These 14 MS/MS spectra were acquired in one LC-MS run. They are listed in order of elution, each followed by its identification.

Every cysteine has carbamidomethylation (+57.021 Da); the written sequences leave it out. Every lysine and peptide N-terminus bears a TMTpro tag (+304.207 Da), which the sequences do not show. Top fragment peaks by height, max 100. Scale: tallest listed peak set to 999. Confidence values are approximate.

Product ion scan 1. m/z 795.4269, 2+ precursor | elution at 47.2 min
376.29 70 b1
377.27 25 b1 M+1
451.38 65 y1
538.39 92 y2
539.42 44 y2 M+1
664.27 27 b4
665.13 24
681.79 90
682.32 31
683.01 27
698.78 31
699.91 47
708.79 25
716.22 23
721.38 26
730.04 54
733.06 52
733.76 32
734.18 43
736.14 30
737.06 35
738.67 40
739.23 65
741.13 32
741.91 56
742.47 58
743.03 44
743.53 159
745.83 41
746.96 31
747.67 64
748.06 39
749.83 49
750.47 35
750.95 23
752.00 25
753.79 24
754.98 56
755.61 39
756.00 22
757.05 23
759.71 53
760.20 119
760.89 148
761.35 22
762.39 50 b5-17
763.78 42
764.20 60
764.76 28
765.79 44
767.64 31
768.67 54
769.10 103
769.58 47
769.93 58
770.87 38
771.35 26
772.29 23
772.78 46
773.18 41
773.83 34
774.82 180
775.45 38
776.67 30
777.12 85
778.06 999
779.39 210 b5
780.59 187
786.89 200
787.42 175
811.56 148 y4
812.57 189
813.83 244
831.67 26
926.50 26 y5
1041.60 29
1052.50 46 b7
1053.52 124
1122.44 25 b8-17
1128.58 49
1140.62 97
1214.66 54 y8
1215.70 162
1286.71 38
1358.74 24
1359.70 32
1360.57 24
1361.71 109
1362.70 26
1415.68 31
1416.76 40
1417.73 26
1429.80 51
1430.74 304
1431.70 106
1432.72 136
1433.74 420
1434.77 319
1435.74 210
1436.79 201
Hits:
#1 ASSNDCLSK - very likely, 90%

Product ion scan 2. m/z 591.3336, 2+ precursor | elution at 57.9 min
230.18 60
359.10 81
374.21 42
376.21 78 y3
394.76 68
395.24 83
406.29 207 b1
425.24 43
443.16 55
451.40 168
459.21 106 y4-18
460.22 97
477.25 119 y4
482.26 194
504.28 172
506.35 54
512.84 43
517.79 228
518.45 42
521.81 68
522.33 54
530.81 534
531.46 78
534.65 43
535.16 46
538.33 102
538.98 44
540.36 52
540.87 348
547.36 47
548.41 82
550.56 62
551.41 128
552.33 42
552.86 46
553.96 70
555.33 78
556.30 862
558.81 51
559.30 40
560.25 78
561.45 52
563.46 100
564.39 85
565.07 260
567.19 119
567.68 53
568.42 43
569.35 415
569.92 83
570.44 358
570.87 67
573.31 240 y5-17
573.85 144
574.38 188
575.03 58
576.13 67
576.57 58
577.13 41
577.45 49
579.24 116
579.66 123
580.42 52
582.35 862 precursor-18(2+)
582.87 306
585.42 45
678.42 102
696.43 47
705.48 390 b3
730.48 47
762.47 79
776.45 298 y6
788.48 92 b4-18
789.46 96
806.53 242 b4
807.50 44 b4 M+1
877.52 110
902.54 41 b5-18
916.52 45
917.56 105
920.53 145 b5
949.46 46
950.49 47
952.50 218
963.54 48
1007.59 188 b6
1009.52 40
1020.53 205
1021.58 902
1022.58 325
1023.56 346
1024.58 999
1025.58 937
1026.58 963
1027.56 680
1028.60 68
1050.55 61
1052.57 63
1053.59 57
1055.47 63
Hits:
#1 TWITNSR - very likely, 95%

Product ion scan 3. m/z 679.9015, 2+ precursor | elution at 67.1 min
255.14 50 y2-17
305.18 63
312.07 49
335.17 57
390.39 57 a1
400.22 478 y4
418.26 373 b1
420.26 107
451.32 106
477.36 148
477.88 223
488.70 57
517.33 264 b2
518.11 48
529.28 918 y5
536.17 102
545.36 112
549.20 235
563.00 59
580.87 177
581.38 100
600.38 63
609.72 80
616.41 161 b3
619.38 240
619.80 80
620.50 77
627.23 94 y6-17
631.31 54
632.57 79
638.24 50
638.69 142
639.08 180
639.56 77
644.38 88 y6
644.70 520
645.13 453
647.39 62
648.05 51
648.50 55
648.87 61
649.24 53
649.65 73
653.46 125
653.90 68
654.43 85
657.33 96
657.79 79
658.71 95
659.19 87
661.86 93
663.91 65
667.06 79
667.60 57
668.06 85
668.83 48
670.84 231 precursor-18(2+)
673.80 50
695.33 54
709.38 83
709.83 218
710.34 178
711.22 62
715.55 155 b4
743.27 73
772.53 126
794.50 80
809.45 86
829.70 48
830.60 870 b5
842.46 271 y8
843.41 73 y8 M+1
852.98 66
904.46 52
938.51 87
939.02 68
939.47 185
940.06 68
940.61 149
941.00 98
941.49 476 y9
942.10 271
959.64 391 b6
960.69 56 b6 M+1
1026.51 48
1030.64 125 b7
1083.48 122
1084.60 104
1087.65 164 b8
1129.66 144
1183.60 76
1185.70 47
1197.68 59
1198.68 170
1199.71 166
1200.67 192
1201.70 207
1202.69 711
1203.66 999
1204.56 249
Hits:
#1 LVVVDEAGPR - near certain, 99%

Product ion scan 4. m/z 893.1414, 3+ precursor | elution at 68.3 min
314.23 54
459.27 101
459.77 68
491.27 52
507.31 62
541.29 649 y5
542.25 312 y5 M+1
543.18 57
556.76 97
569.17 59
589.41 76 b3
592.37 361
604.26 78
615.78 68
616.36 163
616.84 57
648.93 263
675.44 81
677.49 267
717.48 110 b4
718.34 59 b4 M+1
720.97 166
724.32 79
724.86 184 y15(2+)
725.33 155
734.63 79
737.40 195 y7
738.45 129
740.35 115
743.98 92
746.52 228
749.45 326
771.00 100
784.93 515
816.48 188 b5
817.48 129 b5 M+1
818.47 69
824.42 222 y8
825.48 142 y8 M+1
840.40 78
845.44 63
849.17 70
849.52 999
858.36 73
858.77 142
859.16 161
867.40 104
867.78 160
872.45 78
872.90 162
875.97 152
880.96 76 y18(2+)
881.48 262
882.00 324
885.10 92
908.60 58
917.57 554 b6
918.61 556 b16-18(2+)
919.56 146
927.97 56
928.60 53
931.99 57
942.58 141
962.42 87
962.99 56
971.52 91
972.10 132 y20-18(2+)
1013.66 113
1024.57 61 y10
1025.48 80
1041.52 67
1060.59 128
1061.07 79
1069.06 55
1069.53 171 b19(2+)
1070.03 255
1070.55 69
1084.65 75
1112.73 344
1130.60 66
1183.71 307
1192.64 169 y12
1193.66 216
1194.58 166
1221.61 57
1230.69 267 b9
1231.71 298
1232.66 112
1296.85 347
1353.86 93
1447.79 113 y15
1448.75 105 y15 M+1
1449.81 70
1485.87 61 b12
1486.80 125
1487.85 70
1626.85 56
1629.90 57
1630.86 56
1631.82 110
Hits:
#1 NVAQVTPDTPGTPASLSPVPGPDR - very likely, 90%

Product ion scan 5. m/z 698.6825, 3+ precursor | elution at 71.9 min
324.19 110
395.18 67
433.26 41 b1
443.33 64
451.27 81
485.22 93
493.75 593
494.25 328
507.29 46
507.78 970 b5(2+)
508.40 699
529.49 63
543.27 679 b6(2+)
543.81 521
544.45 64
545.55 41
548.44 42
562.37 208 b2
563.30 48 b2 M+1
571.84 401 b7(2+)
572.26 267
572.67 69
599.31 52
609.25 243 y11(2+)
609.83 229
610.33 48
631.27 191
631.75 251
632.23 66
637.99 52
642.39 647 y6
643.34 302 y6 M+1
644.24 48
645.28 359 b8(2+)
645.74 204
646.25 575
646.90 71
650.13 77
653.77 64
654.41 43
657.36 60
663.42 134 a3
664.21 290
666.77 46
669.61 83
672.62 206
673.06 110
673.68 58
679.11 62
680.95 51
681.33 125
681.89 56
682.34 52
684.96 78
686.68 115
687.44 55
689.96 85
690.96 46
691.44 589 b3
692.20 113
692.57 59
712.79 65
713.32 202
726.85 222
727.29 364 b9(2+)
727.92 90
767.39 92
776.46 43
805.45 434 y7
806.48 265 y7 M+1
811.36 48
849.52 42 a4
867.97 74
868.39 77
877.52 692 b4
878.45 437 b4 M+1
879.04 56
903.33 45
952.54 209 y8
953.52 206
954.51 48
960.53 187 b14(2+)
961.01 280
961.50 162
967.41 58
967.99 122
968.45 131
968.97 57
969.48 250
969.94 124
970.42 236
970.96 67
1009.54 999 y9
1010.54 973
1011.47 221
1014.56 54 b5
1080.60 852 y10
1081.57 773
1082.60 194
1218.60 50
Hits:
#1 QEEWHAGFYPALADR - near certain, 99%

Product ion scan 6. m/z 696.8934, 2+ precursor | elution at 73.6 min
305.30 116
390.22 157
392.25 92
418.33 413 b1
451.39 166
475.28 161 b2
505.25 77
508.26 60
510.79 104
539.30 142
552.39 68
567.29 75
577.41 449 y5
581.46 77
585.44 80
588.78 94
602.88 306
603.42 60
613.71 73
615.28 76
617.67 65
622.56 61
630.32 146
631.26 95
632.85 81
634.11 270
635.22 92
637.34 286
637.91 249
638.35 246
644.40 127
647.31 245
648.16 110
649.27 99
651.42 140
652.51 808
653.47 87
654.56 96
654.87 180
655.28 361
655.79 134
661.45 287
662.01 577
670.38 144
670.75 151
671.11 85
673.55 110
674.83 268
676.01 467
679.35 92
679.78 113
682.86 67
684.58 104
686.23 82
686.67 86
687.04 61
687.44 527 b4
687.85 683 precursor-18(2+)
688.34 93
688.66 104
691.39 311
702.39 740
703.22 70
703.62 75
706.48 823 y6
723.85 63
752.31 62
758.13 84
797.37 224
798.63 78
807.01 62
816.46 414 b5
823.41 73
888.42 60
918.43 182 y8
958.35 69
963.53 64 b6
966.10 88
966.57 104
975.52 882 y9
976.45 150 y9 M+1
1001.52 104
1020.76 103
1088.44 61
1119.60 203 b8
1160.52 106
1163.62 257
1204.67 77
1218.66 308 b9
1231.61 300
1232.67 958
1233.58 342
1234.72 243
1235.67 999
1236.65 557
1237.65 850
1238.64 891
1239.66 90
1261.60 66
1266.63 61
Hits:
#1 LGPDEFGVVR - near certain, 99%

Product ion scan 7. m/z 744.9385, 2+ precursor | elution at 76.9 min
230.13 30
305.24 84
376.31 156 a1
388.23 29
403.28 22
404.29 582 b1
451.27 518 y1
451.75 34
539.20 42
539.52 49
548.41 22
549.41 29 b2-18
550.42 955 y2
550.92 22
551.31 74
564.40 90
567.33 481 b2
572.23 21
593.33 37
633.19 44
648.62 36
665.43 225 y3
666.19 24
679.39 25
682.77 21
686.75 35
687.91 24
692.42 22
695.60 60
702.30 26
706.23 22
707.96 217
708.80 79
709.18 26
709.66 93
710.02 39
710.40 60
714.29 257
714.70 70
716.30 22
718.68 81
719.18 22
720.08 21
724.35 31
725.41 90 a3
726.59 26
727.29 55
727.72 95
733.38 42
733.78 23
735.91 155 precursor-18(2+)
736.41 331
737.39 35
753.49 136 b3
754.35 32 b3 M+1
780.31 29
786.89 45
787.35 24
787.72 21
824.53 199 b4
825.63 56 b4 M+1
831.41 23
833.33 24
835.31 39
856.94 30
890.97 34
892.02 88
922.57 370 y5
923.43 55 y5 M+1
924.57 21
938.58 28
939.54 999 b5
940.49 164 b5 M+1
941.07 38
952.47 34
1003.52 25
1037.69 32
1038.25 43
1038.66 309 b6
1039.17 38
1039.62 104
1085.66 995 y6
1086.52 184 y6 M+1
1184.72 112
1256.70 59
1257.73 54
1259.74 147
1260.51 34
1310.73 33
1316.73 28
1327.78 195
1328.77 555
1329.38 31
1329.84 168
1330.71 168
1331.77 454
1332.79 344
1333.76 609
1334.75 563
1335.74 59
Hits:
#1 VYWADVK - near certain, 99%

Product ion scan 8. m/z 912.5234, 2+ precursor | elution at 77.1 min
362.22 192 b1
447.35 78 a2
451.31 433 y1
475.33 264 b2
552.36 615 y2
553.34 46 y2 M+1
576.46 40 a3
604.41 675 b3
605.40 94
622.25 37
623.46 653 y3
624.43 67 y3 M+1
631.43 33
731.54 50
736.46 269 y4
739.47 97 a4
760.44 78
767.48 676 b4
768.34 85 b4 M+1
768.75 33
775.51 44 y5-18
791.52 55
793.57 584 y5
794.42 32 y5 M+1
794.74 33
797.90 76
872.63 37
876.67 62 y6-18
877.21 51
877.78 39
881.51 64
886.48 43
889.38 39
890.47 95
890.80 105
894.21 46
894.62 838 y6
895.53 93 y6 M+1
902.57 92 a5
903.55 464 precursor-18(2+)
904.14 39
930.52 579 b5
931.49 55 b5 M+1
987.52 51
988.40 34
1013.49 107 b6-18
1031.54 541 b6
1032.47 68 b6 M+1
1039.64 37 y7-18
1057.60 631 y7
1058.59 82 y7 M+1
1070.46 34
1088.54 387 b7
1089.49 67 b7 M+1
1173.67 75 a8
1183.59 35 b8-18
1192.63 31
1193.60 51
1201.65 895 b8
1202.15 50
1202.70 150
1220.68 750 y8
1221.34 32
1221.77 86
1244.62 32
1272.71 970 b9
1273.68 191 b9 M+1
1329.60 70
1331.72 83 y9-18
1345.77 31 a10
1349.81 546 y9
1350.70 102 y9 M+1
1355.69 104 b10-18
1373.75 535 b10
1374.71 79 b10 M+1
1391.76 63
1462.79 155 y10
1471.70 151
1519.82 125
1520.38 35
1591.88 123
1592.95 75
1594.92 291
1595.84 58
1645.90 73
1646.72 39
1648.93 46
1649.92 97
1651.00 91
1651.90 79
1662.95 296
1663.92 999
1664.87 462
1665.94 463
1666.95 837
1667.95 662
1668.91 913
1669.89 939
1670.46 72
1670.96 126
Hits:
#1 GIEYYTGLATK - near certain, 99%

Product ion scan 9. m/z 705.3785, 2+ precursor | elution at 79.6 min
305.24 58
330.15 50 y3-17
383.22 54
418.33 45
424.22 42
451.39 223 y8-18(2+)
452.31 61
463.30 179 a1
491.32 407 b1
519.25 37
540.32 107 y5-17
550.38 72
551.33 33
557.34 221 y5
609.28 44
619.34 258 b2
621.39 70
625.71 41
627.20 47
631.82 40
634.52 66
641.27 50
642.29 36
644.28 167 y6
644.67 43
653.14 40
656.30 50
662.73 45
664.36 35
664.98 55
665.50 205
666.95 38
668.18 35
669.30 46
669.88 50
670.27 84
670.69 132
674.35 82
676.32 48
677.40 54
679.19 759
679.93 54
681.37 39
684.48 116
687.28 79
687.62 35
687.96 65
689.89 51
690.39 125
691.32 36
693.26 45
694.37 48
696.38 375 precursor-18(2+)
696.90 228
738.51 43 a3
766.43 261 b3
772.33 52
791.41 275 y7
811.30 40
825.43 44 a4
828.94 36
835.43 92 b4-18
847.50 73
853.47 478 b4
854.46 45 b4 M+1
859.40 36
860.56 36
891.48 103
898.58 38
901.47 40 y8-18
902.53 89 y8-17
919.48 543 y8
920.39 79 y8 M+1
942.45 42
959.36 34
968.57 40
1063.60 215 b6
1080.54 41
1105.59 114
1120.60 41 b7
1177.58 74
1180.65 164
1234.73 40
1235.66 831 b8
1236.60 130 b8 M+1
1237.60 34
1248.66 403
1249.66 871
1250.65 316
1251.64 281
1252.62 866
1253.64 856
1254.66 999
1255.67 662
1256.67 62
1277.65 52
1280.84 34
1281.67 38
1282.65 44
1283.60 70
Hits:
#1 WQFSPLGDR - near certain, 99%

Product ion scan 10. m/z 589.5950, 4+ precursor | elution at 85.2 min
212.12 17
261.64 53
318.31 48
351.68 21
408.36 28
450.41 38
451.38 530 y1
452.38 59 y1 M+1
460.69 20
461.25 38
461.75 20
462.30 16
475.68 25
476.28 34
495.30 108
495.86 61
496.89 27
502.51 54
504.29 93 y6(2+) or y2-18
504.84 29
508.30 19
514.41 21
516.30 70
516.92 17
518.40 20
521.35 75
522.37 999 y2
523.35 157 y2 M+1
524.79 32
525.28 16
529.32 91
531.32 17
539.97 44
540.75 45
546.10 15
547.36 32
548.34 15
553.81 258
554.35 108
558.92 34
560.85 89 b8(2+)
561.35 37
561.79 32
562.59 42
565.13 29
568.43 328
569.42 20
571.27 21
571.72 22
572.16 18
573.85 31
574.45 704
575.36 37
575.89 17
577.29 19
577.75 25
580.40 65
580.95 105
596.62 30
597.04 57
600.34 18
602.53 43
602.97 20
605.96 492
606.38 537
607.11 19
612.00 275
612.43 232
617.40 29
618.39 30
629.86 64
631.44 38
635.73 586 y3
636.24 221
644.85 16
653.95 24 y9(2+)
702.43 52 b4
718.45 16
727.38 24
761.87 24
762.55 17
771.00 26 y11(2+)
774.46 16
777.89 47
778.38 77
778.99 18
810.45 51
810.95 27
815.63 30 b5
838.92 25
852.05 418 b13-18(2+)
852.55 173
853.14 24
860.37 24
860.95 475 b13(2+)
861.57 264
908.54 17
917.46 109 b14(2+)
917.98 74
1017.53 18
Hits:
#1 VIQGLSM[Oxidation]AIDRDTIAK - near certain, 99%

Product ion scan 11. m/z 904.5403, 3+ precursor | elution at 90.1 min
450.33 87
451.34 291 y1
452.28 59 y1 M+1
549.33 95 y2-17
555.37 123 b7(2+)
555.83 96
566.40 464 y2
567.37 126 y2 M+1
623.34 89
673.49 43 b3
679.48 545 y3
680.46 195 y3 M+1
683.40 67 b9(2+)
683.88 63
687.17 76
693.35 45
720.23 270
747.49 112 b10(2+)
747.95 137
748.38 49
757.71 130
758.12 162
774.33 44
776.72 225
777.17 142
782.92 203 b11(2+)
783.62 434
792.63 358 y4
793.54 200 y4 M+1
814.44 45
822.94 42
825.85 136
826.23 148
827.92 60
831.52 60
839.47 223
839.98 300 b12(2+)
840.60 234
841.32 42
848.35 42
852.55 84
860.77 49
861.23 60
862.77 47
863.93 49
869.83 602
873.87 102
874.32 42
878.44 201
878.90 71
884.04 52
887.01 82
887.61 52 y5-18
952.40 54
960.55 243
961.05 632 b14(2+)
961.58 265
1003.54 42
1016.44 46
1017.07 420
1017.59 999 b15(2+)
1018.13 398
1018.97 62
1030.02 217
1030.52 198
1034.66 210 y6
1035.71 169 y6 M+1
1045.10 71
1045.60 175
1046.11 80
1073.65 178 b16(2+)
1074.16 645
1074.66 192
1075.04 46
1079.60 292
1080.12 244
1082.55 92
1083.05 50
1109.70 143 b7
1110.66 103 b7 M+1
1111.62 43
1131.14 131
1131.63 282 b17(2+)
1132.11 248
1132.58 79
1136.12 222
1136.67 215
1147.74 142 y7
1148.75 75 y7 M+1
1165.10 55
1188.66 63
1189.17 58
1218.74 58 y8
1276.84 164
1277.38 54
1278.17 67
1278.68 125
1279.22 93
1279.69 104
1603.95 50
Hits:
#1 RVLHALDQQQAIELLLDK - near certain, 99%

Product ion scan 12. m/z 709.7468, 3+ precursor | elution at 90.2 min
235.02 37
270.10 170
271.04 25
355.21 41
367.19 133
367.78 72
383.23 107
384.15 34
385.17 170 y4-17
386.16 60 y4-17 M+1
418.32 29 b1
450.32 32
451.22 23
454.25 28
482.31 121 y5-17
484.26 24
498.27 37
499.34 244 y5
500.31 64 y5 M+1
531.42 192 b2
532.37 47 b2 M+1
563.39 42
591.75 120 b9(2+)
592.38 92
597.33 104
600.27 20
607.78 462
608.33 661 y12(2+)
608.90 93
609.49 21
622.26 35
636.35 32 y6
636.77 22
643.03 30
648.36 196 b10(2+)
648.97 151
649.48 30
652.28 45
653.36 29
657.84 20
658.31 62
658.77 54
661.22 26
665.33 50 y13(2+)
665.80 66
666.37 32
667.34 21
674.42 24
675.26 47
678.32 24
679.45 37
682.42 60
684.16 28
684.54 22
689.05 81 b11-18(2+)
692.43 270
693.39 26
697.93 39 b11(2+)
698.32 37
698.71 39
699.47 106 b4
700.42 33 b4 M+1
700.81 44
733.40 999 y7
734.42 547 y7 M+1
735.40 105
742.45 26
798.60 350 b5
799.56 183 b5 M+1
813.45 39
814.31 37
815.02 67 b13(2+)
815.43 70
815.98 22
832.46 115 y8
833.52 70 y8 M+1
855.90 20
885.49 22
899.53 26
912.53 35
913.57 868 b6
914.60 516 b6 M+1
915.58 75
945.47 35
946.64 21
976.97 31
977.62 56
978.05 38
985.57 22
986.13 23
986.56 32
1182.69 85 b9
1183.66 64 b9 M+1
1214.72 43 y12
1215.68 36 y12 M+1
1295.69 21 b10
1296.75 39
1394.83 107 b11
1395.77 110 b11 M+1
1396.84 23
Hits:
#1 LLPAVDPGDLVPHPAGVR - near certain, 99%

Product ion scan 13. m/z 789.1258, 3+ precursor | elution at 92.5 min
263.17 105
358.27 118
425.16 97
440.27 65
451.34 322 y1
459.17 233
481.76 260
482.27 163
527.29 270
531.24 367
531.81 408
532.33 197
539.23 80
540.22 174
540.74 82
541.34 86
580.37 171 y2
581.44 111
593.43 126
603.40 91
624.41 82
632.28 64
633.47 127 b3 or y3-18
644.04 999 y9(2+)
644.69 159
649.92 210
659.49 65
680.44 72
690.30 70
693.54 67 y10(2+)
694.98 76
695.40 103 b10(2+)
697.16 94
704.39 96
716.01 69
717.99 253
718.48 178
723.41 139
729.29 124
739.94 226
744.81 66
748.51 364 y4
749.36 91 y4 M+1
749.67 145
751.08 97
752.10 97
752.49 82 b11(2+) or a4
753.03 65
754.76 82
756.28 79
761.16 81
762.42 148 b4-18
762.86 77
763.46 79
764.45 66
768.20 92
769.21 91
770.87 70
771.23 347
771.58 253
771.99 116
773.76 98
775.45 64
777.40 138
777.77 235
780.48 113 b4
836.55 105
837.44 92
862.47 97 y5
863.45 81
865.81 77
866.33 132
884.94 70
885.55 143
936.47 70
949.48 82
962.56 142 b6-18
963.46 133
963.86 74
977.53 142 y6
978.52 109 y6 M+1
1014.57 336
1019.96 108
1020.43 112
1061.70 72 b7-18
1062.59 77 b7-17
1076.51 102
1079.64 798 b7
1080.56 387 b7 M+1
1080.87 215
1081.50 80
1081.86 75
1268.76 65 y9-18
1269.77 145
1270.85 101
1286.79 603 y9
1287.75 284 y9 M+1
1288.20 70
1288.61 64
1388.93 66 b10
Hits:
#1 NLTFVTVPVIDNPAEK - near certain, 99%

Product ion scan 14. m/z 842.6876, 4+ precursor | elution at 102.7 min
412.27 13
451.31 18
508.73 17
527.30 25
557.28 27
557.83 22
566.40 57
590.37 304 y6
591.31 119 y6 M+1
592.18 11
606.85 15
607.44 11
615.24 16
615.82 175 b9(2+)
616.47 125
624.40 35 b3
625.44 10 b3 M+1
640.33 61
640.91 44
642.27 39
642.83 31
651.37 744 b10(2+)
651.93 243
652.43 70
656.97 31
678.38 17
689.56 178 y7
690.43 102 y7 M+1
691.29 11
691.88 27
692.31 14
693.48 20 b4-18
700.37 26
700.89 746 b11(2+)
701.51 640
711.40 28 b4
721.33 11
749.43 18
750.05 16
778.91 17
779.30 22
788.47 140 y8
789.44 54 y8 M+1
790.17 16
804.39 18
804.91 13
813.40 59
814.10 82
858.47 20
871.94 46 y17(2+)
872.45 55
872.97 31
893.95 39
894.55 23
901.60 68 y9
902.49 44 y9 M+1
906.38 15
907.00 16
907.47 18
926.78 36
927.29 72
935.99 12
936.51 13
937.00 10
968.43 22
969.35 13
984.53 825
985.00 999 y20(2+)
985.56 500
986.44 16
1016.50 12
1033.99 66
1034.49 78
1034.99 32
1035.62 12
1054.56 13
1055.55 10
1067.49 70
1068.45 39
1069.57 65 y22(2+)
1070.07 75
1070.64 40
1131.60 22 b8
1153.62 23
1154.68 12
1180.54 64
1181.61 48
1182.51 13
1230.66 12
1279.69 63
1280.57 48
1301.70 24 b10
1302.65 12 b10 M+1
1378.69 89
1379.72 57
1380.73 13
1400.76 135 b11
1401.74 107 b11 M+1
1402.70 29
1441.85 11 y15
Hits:
#1 FTASFGTDVAVPGAWDPSAADVIVVPGGGFR - near certain, 99%

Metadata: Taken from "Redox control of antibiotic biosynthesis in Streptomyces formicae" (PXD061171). The sample analysed here came from Streptomyces formicae. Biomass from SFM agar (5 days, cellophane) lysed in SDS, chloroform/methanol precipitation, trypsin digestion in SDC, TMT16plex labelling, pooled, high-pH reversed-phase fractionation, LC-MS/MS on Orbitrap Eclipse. Experimental condition: material: whole-cell biomass; medium: SFM agar; time: 5 days growth. Proteins were subjected to digestion with trypsin. Acquisition details: instrument Orbitrap Eclipse, fragmentation CID. Fragment masses are of low resolution, good to about 0.5 m/z.